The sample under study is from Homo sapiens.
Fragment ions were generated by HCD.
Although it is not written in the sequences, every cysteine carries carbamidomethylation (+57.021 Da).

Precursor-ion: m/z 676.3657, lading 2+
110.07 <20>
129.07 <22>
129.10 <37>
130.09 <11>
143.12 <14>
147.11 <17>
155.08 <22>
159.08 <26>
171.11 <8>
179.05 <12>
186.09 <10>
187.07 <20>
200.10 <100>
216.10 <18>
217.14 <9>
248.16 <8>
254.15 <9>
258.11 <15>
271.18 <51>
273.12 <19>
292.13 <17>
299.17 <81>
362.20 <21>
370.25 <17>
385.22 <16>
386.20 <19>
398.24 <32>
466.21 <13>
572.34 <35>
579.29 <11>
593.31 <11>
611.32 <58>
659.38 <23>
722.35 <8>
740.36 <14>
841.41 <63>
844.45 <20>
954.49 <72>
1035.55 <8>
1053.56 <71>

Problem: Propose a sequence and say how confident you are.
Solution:
1) GAAVVITEPEHTK	very strong

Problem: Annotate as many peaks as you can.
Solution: 200.10 b3 | 299.17 b4 | 954.49 y8 | 1053.56 y9 | 841.41 y7 | 611.32 y5 | 271.18 a4 | 129.10 y1-H2O | 398.24 b5 | 129.07 b2 | 110.07 immonium H | 147.11 y1 | 370.25 a5 | 385.22 y3 | 143.12 AV-CO internal | 740.36 y6 | 130.09 y1-NH3 | 593.31 y5-H2O | 722.35 y6-H2O | 171.11 AV internal | 248.16 y2 | 1035.55 y9-H2O
Probably co-isolated: DAAAHLQTSHKPSAEDAEGQSPLSQK (4+, m/z 676.58): 187.07 b2 | 258.11 b3 | 362.20 y3 | 466.21 b5 | 572.34 y5 | 579.29 b6 | 659.38 y6 | 844.45 y8